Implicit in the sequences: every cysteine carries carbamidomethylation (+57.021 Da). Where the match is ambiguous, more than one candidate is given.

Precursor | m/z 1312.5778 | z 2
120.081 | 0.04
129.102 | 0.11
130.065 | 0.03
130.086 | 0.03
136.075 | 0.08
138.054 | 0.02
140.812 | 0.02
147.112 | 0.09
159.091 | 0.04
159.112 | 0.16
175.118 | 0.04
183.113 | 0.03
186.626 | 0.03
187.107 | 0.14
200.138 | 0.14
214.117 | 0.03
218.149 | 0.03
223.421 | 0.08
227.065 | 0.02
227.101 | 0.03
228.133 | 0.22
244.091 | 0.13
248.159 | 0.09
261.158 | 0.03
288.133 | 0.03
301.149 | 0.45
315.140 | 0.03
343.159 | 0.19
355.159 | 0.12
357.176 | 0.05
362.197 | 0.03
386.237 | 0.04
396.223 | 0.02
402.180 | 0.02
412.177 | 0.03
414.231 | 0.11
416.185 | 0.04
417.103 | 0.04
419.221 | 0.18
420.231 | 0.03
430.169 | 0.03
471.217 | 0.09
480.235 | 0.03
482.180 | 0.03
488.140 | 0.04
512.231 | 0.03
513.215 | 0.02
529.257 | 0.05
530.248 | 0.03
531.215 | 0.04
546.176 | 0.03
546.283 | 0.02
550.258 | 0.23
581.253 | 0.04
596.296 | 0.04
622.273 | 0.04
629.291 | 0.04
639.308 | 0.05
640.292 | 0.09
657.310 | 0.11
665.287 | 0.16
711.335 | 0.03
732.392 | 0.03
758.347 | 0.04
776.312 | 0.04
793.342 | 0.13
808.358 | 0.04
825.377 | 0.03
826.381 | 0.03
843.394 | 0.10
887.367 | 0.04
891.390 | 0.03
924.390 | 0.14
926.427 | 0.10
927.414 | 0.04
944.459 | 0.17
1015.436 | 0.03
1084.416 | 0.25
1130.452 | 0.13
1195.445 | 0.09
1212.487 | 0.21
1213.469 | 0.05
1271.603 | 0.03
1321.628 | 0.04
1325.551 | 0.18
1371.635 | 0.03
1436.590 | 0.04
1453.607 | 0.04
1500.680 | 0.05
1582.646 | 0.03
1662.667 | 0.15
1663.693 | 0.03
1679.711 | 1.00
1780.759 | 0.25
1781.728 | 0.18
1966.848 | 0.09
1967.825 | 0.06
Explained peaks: y1 = 147.112 | y2 = 248.159 | y3 = 362.197 | y4 = 419.221 | y5 = 550.258 | y6 = 665.287 | y7 = 793.342 | y8 = 924.390 | y9 = 1084.416 | y10 = 1212.487 | y11 = 1325.551 | y12 = 1453.607 | y13 = 1582.646 | y14 = 1679.711 | y15 = 1780.759 | y16 = 1966.848 | b2 = 187.107 | b3 = 301.149 | b4 = 414.231 | b5 = 529.257 | b6 = 657.310 | b7 = 843.394 | y1-H2O = 129.102 | y1-NH3 = 130.086 | y7-NH3 = 776.312 | y10-NH3 = 1195.445 | y12-NH3 = 1436.590 | y14-NH3 = 1662.667 | b4-H2O = 396.223 | b5-NH3 = 512.231 | b6-H2O = 639.308 | b6-NH3 = 640.292 | b7-H2O = 825.377 | b7-NH3 = 826.381 | b8-H2O = 926.427 | b8-NH3 = 927.414 | a2 = 159.112 | a4 = 386.237 | int. NL-CO = 200.138 | int. VN = 214.117 | int. PE = 227.101 | int. NL = 228.133 | int. DQ = 244.091 | int. WT = 288.133 | int. QW = 315.140 | int. NLD = 343.159 | int. PEQ = 355.159 | int. LDQ = 357.176 | int. IQC = 402.180 | int. DQW = 430.169 | int. NLDQ = 471.217 | int. DQWT = 531.215 | int. PEQIQ = 596.296 | imm W = 159.091
Hits:
1) SVNLDQWTPEQIQCMQDMGNTK with an M+1 precursor	probable, 90%
Chemical formula: C108H171N31O39S3; Calculated mass: 2622.1513 Da; Measured neutral mass: 2623.141 Da (M+1 peak)

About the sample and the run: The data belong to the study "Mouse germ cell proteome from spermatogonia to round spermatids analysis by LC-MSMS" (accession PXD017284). Sample organism: Mus musculus. The sample: material: male germ cells; fraction: fraction 2. Proteolytic enzyme: trypsin. Instrument: Q Exactive HF, HCD.